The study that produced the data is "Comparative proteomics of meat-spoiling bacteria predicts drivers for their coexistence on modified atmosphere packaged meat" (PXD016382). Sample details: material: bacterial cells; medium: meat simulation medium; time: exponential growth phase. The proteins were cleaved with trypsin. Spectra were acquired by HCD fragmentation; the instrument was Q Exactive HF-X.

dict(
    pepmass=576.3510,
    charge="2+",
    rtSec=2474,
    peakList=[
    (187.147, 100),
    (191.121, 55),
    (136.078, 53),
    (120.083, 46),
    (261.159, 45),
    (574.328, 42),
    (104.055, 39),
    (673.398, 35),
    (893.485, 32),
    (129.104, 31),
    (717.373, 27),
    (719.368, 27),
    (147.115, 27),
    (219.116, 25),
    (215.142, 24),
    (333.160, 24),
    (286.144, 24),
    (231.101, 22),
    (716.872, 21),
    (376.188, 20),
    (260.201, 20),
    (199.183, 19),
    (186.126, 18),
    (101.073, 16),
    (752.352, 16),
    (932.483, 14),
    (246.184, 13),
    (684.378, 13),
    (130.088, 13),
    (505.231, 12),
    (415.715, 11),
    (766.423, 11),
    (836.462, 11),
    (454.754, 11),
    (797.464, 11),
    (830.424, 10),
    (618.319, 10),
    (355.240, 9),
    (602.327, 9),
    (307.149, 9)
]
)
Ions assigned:
130.09: y1-17
147.12: y1
199.18: a2
355.24: b3
454.75: y8-17(2+)
684.38: y6
797.46: y7
Rank 1: LLQLGETLHK, strong, 90%
Mods: none; Calculated mass: 1150.6710 Da; Error: +14.3 ppm; Intensity explained: 11%; Cleavages seen: 3 of 9; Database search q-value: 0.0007; Protein: Chaperone protein ClpB (clpB, A0A5F0MCG8); Position in protein: 565-574; Organism: Carnobacterium divergens; Measured neutral mass: 1150.687 Da